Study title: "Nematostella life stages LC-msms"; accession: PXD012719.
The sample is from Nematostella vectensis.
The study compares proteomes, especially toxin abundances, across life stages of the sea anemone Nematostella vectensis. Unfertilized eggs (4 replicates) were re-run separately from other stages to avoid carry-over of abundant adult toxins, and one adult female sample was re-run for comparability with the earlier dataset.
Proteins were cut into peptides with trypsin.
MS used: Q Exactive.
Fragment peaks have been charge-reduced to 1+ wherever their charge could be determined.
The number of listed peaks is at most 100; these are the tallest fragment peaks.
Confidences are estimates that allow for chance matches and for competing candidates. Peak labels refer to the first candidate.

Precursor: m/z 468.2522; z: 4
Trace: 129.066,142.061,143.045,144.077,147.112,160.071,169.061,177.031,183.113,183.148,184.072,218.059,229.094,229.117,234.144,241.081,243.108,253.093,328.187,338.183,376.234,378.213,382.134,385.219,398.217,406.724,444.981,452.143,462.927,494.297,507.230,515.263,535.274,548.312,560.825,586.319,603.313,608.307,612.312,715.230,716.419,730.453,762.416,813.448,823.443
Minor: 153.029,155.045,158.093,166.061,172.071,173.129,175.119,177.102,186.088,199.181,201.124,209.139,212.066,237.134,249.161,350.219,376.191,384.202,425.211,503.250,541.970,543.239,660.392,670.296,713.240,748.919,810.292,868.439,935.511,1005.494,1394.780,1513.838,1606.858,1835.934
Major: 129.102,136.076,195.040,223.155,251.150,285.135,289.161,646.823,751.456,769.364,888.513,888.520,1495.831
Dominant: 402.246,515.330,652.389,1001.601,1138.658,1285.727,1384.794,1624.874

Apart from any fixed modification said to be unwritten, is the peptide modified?
The answer is no.

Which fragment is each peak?
175.119 [y1 +R], 289.161 [y3 +GG], 402.246 [y4 +L], 515.330 [y5 +I], 652.389 [y6 +H], 751.456 [y7 +V], 376.234 [y7++], 888.513 [y8 +H], 1001.601 [y9 +L], 1138.658 [y10 +H], 1285.727 [y11 +F], 1384.794 [y12 +V], 1513.838 [y13 +E], 172.071 [b2 +NG], 229.094 [b3 +G], 158.093 [y1-NH3], 385.219 [y4-NH3], 1495.831 [y13-H2O], 1624.874 [y14-NH3], 155.045 [b2-NH3], 212.066 [b3-NH3], 144.077 [a2], 186.088 [internal-GQ], 201.124 [internal-EV-CO], 209.139 [internal-HV-CO], 223.155 [internal-HL-CO], 229.117 [internal-EV], 237.134 [internal-HV], 243.108 [internal-GGQ], 251.150 [internal-HL], 285.135 [internal-FH], 350.219 [internal-LHV], 384.202 [internal-VFH], 398.217 [internal-FHL], 535.274 [internal-FHLH]

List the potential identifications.
NGGQEVFHLHVHILGGR (confidence 0.99)